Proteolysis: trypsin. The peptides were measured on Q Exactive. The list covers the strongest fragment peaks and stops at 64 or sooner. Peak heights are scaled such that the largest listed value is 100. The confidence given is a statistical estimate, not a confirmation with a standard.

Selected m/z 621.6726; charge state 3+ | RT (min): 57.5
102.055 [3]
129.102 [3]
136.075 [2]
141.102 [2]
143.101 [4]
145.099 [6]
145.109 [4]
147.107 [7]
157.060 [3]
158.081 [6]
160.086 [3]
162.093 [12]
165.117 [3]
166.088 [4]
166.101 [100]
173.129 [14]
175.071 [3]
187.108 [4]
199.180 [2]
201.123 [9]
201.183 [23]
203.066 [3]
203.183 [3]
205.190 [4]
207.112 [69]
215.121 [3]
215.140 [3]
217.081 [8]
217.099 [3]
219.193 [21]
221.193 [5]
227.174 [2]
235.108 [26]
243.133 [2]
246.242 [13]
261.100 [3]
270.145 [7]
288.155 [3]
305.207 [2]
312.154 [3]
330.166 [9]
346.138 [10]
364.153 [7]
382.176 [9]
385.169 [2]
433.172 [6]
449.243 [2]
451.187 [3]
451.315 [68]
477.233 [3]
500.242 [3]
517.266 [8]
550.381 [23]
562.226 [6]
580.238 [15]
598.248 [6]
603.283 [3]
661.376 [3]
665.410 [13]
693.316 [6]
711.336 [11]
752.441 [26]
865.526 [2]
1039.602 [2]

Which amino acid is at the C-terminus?
The residue is lysine (K).

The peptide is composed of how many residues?
Number of residues: 14.

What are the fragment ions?
ion	m/z
y1 +K[iTRAQ8plex]	451.32
y2 +V	550.38
y3 +D	665.41
y4 +S	752.44
y5 +I	865.53
y7 +SS	1039.60
b2 +SF	235.11
b3 +F	382.18
b5 +SE	598.25
b6 +I	711.34
b2-H2O	217.10
b5-H2O	580.24
b6-H2O	693.32
a2	207.11
SS-H2O internal	157.06
IS-CO internal	173.13
SS internal	175.07
II-CO internal	199.18
IS internal	201.12
SD internal	203.07
EI-CO internal	215.14
SE internal	217.08
II internal	227.17
EI internal	243.13
ISS-H2O internal	270.15
ISS internal	288.16
SEI-H2O internal	312.15
SEI internal	330.17
FSEI internal	477.23
immonium E	102.06

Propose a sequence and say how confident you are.
  SFFSEIISSISDVK[iTRAQ8plex] | 99%

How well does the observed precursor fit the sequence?
The theoretical value, m/z 621.6733, yields a relative error of -1.1 ppm.